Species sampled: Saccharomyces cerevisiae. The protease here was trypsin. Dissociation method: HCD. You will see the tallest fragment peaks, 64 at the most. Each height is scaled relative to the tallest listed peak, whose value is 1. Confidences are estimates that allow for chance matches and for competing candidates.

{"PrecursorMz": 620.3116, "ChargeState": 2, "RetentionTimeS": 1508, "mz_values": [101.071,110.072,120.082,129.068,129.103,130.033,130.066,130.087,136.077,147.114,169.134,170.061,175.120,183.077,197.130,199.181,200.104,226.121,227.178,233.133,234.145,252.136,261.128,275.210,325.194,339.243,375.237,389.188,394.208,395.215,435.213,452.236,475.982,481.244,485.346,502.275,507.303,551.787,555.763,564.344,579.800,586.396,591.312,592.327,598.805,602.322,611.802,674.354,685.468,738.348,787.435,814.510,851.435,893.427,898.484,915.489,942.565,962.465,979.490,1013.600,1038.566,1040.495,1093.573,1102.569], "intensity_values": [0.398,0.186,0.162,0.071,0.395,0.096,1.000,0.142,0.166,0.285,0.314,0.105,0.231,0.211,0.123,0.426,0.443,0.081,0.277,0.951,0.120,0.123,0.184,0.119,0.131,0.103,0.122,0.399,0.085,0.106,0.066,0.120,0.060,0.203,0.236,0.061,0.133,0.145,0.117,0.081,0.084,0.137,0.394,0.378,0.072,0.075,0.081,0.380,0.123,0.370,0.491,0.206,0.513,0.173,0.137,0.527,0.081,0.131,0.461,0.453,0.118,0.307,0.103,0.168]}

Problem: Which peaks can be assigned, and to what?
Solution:
y1 175.12
y3 375.24
y5 591.31
y6 738.35
y7 851.44
y8 979.49
b2 261.13
b3 389.19
b4 502.28
y6-CH4SO 674.35
y7-CH4SO 787.44
y8-CH4SO 915.49
y8-NH3 962.47
y8-H2O^2 481.24
b2-CH4SO 197.13
a2 233.13
prec-NH3^2 611.80
immonium Q 101.07

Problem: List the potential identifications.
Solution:
#1 M[+15.9949]LQLM[+15.9949]SETVR, probability 0.99
Probable co-eluting peptide: LLAQEVTPLKK, 2+, precursor 620.39. Ions: y1 147.11, b2 227.18, y2 275.21, y4 485.35, y5 586.40, y6 685.47, y7 814.51, y8 942.57, y9 1013.60